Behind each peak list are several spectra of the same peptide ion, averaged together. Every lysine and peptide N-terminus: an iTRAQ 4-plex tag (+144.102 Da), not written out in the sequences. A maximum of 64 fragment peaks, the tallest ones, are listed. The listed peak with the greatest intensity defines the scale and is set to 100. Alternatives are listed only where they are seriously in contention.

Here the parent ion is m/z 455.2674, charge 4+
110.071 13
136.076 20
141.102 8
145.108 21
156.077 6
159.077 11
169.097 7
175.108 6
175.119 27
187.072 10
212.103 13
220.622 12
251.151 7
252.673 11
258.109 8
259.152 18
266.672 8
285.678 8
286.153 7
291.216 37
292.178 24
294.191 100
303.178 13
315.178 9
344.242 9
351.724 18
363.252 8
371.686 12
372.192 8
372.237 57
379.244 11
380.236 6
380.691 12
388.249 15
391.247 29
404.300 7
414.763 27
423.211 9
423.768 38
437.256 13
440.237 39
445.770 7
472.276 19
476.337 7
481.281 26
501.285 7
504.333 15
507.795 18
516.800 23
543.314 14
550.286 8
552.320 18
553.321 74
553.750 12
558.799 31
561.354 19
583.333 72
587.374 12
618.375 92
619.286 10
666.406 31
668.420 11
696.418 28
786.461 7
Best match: FVLGGPAADAGLTGRK
Match confidence: 99%
Mods: only the fixed ones
Molecular formula: C76[13C]6H136N22[15N]2O22
Theoretical neutral mass: 1817.0403 Da
Bonds covered: 12 of 15
Residues whose order the peaks leave open: G11-T13, G14-R15
Matched peaks:
110.071 13 ?
136.076 20 ?
141.102 8 int(PA-CO)
145.108 21 tag ion
156.077 6 ?
159.077 11 int(TG)
169.097 7 int(PA)
175.108 6 ?
175.119 27 ?
187.072 10 int(AD)
212.103 13 int(GGP)
220.622 12 ?
251.151 7 ?
252.673 11 y3 2+
258.109 8 int(AAD)
259.152 18 ?
266.672 8 ?
285.678 8 ?
286.153 7 ?
291.216 37 y1
292.178 24 b1
294.191 100 y4-H2O 2+
303.178 13 ?
315.178 9 int(TGR)
344.242 9 ?
351.724 18 ?
363.252 8 a2
371.686 12 ?
372.192 8 ?
372.237 57 ?
379.244 11 y6-H2O 2+
380.236 6 ?
380.691 12 ?
388.249 15 y6 2+
391.247 29 b2
404.300 7 ?
414.763 27 y7-H2O 2+
423.211 9 ?
423.768 38 y7 2+
437.256 13 ?
440.237 39 ?
445.770 7 ?
472.276 19 y8-H2O 2+
476.337 7 a3
481.281 26 y8 2+
501.285 7 ?
504.333 15 b3
507.795 18 y9-H2O 2+
516.800 23 y9 2+
543.314 14 y10-H2O 2+
550.286 8 ?
552.320 18 y10 2+
553.321 74 ?
553.750 12 ?
558.799 31 ?
561.354 19 b4
583.333 72 ?
587.374 12 y4-H2O
618.375 92 b5
619.286 10 ?
666.406 31 ?
668.420 11 ?
696.418 28 ?
786.461 7 b7

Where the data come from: organism=Plasmodium falciparum. Fragmentation mode: HCD.